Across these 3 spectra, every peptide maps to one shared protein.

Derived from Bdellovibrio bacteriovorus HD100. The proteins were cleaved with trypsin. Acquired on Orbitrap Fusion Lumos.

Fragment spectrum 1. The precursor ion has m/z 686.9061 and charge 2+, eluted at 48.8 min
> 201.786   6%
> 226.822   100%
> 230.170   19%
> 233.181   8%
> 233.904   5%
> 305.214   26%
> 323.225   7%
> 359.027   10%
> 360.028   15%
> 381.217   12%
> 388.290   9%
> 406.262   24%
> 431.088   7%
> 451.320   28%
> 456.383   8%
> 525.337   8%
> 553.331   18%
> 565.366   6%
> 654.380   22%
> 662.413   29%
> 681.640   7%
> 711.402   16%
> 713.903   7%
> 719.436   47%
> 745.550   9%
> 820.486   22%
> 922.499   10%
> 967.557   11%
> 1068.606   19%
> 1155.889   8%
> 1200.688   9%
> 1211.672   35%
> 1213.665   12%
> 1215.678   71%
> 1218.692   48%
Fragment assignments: y1 = 451.320, y2 = 565.366, y3 = 662.413, y4 = 719.436, y5 = 820.486, y6 = 967.557, b1 = 406.262, b2 = 553.331, b3 = 654.380, b4 = 711.402, b6 = 922.499, a2 = 525.337, whole tag = 305.214
Call: [+304.2071]-TFTGPNK[+304.2071], high, 99%

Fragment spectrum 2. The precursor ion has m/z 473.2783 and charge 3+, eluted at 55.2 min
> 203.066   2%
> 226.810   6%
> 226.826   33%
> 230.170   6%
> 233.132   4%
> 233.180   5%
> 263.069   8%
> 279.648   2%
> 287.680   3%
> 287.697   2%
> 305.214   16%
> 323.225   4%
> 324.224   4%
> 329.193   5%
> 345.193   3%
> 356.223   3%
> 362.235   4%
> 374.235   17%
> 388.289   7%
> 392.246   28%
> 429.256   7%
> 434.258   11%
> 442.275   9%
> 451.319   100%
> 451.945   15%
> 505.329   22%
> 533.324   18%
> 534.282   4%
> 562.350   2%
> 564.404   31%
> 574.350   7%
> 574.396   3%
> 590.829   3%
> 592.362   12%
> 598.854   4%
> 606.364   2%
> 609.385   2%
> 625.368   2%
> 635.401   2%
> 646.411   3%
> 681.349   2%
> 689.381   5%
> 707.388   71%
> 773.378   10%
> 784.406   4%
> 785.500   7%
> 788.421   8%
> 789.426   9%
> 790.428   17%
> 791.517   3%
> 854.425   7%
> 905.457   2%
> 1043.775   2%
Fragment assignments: y1 = 451.319, y2 = 564.404, y3^2+ = 356.223, b1 = 392.246, b2 = 505.329, b3 = 592.362, b4 = 707.388, b5 = 854.425, y3-CH4SO^2+ = 324.224, b3-H2O = 574.350, b4-H2O = 689.381, b5-CH4SO = 790.428, parent-CH4SO^3+ = 451.945, internal SD = 203.066, internal DM[+15.9949] = 263.069, whole tag = 305.214
Call: [+304.2071]-SLSDM[+15.9949]LK[+304.2071], high, 99%
Looks chimeric with: [+304.2071]-EVISEDIGPR/3 at m/z 473.60, with y3 = 329.193, y4 = 442.275, b2 = 533.324, b3 = 646.411, y7 = 773.378

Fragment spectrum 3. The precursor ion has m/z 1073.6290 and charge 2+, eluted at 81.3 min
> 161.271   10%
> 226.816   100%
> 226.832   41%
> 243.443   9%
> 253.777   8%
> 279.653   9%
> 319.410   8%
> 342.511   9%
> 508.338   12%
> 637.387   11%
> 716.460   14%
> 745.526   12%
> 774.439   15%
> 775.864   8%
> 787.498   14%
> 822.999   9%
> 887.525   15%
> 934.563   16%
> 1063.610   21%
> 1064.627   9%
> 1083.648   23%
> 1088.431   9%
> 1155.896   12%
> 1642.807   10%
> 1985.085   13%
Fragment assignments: y2 = 508.338, y3 = 637.387, y4 = 774.439, y5 = 887.525, y7 = 1083.648, b4 = 716.460, b5 = 787.498, b6 = 934.563, b7 = 1063.610, parent-H2O^2+ = 1064.627
Call: [+304.2071]-LGIQAFEPVLHEGK[+304.2071], high, 99%

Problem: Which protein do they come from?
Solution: DNA-directed RNA polymerase subunit beta' (rpoC, Q6MJ10).

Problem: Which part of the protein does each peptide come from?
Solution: TFTGPNK (315-321), SLSDMLK (326-332), LGIQAFEPVLHEGK (432-445).

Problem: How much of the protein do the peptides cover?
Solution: That is 28 of 1375 residues, so 2%.